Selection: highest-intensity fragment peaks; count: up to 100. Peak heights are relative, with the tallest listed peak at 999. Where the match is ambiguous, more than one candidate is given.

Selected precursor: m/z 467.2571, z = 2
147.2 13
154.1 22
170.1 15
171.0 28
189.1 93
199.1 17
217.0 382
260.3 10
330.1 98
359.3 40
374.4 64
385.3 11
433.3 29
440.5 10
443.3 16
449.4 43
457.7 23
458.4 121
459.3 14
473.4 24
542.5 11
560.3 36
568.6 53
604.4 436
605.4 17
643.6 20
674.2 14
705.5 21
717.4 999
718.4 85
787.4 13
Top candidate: SEIMVNIK - near certain, 99%
Mods: none | Formula: C40H72N10O13S | Calculated mass: 932.5001 Da | Error: -0.5 ppm | Cleavages seen: 5 of 7 | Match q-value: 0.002 | Order not shown by the fragments: S1-E2, N6-I7
Interpreted peaks:
147.2	y1+
189.1	a2+
217.0	b2+
330.1	b3+
359.3	y6++
374.4	y3+
433.3	a4+
458.4	precursor-H2O++
473.4	y4+
560.3	b5+
604.4	y5+
605.4	y5+ isotope
717.4	y6+
718.4	y6+ isotope

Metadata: Species in the dataset: Bathymodiolus thermophilus and Bathymodiolus azoricus. Recorded for this sample: material: gill tissue. The peptides result from digestion with trypsin. Expect fragment mass errors of up to 0.5 m/z.